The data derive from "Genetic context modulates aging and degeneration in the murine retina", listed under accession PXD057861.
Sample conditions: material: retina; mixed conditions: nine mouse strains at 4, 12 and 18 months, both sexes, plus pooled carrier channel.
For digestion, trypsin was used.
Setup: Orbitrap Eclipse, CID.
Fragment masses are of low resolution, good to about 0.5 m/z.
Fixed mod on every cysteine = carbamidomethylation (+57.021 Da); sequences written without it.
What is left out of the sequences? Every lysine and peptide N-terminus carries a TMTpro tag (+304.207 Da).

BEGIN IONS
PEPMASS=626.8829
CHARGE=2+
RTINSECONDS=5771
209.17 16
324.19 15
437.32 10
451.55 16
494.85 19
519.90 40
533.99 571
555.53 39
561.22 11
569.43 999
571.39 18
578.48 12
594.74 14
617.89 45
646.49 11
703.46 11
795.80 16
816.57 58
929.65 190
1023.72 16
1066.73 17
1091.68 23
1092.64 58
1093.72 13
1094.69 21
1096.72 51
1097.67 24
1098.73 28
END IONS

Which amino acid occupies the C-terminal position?
P, that is, proline.

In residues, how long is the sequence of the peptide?
It has 9 residues.

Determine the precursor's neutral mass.
With 1.00728 as the proton mass, (m/z − 1.00728) × 2 = 1251.751 Da.

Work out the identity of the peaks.
m/z 324.19: y3+
m/z 533.99: b7++
m/z 569.43: b8++
m/z 617.89: prec-H2O++
m/z 646.49: b3+
m/z 703.46: b4+
m/z 816.57: b5+
m/z 929.65: b6+
m/z 1066.73: b7+

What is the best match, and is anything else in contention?
LVEGILHAP - 99%

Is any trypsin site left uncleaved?
No, none.

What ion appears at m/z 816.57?
m/z 816.57: b5+, the first 5 residues (LVEGI), charge 1+.

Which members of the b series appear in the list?
b3, b4, b5, b6, b7 and b8.

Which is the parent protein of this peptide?
TAR DNA-binding protein 43 (Tardbp, Q921F2), residues 56 to 64.